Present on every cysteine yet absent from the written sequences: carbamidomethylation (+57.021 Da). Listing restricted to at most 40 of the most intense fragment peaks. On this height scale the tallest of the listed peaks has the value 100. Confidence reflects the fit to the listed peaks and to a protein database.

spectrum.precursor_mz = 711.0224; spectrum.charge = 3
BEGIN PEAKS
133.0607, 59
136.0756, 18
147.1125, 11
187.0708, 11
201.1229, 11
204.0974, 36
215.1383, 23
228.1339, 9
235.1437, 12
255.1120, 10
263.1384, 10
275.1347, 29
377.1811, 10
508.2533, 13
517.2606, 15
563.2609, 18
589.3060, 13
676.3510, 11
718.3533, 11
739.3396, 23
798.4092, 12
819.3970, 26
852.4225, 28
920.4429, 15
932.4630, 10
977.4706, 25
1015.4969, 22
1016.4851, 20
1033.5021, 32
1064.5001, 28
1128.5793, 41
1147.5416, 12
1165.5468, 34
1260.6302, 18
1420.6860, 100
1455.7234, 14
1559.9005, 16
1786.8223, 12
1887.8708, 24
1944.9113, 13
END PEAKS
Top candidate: MDPNTIIEALR[+0.9840]GTM[+15.9949]DPALR, tentative
Neutral mass: 2130.045 Da
Marked peaks:
BEGIN PEAKS
133.0607, 59 "none"
136.0756, 18 "none"
147.1125, 11 "none"
187.0708, 11 "none"
201.1229, 11 "none"
204.0974, 36 "none"
215.1383, 23 "none"
228.1339, 9 "none"
235.1437, 12 "none"
255.1120, 10 "none"
263.1384, 10 "none"
275.1347, 29 "none"
377.1811, 10 "none"
508.2533, 13 "y9-H2O 2+"
517.2606, 15 "y9 2+"
563.2609, 18 "none"
589.3060, 13 "none"
676.3510, 11 "none"
718.3533, 11 "y6"
739.3396, 23 "none"
798.4092, 12 "none"
819.3970, 26 "y7"
852.4225, 28 "none"
920.4429, 15 "none"
932.4630, 10 "none"
977.4706, 25 "none"
1015.4969, 22 "y9-H2O"
1016.4851, 20 "y9-NH3"
1033.5021, 32 "y9"
1064.5001, 28 "none"
1128.5793, 41 "y10-H2O"
1147.5416, 12 "none"
1165.5468, 34 "none"
1260.6302, 18 "none"
1420.6860, 100 "none"
1455.7234, 14 "none"
1559.9005, 16 "none"
1786.8223, 12 "none"
1887.8708, 24 "none"
1944.9113, 13 "none"
END PEAKS

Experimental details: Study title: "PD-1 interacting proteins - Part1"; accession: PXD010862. Organism(s): Mus musculus. Sample conditions: material: CD4+ effector T cells; extract: Strep-Tactin affinity purification of PD-1 complexes. Enzyme used for proteolysis: trypsin. Acquisition was done on Orbitrap Fusion Lumos. Where isotope peaks gave a fragment's charge, it was converted to its singly charged m/z.